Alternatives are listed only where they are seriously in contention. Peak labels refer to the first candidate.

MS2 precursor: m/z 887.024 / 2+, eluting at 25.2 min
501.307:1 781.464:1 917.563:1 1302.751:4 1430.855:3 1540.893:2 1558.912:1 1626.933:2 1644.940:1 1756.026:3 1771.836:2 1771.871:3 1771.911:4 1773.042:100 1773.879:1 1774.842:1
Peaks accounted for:
  501.307 y4
  1302.751 y12
  1430.855 y13 +K
  1558.912 y14 +Q
  917.563 b8
  1626.933 b15
  1540.893 y14-H2O
  1773.042 precursor
Candidate: TIQKPIHVALGNPEKK
Conf.: probable
Mods: none
Molecular formula: C80H137N23O22
Calculated monoisotopic mass: 1772.0309 Da
Matched intensity: 87%
Bond coverage: 6 of 15
Neutral mass: 1772.033 Da
Order not shown by the fragments: T1-I2, P5-V8, A9-N12, P13-K15

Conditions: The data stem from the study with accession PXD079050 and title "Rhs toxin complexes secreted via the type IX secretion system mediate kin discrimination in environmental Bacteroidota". Biological source: Chryseobacterium nematophagum. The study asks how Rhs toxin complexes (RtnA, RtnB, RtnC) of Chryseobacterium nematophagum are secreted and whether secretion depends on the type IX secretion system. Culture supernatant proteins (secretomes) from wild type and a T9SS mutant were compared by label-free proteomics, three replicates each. Sample conditions: material: culture supernatant (secreted proteins); time: overnight culture; extract: TCA precipitation. Protein digestion was performed with trypsin. Spectra from timsTOF HT.